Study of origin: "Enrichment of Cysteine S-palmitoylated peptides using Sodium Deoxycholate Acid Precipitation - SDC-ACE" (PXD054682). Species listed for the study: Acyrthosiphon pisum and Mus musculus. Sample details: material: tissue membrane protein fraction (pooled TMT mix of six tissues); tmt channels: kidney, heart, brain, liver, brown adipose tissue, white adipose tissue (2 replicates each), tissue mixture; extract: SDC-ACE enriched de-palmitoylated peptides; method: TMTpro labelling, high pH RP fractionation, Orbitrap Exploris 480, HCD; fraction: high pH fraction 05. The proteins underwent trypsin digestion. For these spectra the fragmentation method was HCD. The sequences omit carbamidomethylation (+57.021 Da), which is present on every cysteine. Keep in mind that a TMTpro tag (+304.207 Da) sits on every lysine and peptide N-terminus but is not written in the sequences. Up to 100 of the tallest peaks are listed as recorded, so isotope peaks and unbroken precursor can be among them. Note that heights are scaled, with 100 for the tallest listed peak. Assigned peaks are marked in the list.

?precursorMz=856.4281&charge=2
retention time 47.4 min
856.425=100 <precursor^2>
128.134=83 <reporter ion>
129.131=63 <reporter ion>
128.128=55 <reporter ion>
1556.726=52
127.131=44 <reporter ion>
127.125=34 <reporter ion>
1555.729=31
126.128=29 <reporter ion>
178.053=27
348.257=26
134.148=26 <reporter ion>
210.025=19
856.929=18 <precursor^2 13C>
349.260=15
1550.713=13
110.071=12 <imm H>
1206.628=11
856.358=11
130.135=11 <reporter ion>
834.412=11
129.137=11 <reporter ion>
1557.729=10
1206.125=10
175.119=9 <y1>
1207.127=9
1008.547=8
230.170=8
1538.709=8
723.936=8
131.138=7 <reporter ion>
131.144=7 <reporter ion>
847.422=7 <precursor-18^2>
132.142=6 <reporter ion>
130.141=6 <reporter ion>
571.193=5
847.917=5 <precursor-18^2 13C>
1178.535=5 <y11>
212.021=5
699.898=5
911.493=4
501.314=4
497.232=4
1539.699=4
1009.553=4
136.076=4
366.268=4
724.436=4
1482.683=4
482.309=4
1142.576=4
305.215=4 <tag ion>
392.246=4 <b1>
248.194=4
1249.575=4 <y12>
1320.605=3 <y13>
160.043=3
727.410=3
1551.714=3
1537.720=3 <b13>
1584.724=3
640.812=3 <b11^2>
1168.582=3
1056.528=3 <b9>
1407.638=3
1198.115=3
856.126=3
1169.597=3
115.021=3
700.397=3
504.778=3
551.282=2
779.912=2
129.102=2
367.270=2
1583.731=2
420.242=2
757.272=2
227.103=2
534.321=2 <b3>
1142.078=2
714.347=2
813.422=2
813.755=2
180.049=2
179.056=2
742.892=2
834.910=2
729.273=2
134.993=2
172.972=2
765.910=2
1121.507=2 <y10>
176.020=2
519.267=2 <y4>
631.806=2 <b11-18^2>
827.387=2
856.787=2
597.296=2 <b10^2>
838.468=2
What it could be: {"SAAGSSSGFHSWAR": "99%"}
PTMs: only the fixed ones | Monoisotopic mass: 1710.8399 Da | Mass error: +1.0 ppm | Intensity explained: 57% | Bonds covered: 8 of 13 | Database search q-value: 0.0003 | Species: Mus musculus | Precursor neutral mass: 1710.842 Da | Residues the ladder does not order: S5-F9, W12-A13